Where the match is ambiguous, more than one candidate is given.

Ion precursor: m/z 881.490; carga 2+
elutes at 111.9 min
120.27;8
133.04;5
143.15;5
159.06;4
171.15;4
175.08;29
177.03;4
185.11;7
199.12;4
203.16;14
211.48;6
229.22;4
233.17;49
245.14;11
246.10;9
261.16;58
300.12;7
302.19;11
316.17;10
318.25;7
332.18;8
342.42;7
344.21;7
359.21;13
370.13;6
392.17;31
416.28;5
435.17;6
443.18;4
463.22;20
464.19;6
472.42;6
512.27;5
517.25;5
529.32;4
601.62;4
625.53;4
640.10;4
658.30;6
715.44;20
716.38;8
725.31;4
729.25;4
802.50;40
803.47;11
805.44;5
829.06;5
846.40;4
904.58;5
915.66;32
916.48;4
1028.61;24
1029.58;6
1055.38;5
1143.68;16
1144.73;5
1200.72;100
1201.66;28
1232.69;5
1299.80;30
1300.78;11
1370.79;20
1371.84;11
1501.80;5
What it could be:
* FLMAVGDLLSGWLLAR, 0.99
Modified residues: none
Calculated mass: 1760.9647 Da
Explained intensity: 72%
Bond coverage: 13 of 15
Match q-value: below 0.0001
Observed mass: 1760.965 Da
Order not shown by the fragments: F1-L2, L14-A15
Peak assignments: 159.06 -> W immonium, 175.08 -> y1, 229.22 -> y2-NH3, 233.17 -> a2, 261.16 -> b2, 359.21 -> y3, 392.17 -> b3, 435.17 -> a4, 463.22 -> b4, 464.19 -> b4 M+1, 472.42 -> y4, 658.30 -> y5, 715.44 -> y6, 802.50 -> y7, 803.47 -> y7 M+1, 915.66 -> y8, 916.48 -> y8 M+1, 1028.61 -> y9, 1143.68 -> y10, 1144.73 -> y10 M+1, 1200.72 -> y11, 1201.66 -> y11 M+1, 1299.80 -> y12, 1300.78 -> y12 M+1, 1370.79 -> y13, 1371.84 -> y13 M+1, 1501.80 -> y14

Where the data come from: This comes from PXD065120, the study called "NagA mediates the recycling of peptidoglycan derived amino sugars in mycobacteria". The sample was sourced from Mycolicibacterium smegmatis. The proteins underwent trypsin digestion. Data acquired on Orbitrap Fusion. Low-resolution MS/MS; allow 0.5 m/z on fragment masses.